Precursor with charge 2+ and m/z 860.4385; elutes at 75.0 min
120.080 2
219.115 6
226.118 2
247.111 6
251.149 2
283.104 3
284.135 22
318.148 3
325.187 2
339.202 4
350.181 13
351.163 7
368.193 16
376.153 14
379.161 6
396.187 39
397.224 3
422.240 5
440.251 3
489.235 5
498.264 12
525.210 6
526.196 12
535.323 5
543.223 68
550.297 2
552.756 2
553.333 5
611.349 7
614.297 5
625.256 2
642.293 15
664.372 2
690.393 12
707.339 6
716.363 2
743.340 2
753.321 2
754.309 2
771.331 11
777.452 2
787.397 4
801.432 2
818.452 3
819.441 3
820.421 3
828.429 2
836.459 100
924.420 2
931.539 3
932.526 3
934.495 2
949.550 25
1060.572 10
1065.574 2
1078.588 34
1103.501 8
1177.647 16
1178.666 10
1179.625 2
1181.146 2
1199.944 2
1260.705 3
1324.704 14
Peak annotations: y2 +HQ 284.135; y3 +I 397.224; y4 +T 498.264; y5 +L 611.349; y7 +PQ 836.459; y8 +L 949.550; y9 +E 1078.588; y10 +V 1177.647; y11 +M(ox) 1324.704; b3 +(pyro)-QNG 283.104; b4 +I 396.187; b5 +M(ox) 543.223; b6 +V 642.293; b7 +E 771.331; b14^2+ 787.397; y7-H2O 818.452; y7-NH3 819.441; y8-H2O 931.539; y8-NH3 932.526; y9-H2O 1060.572; b4-NH3 379.161; b5-H2O 525.210; b5-NH3 526.196; b6-NH3 625.256; b7-CH4SO 707.339; b7-H2O 753.321; b7-NH3 754.309; b8-CH4SO 820.421; a4 368.193; a6 614.297; a7 743.340; M(ox)V-CO internal 219.115; PQ internal 226.118; M(ox)V internal 247.111; IH internal 251.149; GIM(ox) internal 318.148; LPQ internal 339.202; M(ox)VE internal 376.153; PQLT internal 440.251; IM(ox)VE internal 489.235; PQLTI internal 553.333; PQLTIH internal 690.393
Shortlist:
1. (pyro)-QNGIM(ox)VELPQLTIHQ | 0.99
Formula: C75H122N20O24S | Calculated mass: 1718.8662 Da | Error: -2.2 ppm | Bond coverage: 11 of 14 | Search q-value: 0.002 | Protein: Plasma alpha-L-fucosidase (FUCA2, Q9BTY2) | Species: Homo sapiens | Neutral mass: 1718.862 Da

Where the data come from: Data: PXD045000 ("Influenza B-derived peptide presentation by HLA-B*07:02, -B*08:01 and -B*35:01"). Organism of origin: Homo sapiens. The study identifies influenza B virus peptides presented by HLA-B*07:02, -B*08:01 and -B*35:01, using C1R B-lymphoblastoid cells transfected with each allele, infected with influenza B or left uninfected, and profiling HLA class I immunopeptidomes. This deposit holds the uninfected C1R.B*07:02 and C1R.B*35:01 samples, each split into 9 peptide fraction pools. Conditions of this sample: strain: C1R.B*07:02; material: B-lymphoblastoid cells; genotype: transfected with HLA-B*07:02; treatment: uninfected; extract: HLA class I peptides immunopurified with W6/32 antibody; fraction: pool 2. These peptides were analyzed without prior protease digestion. Analysis was carried out on Q Exactive.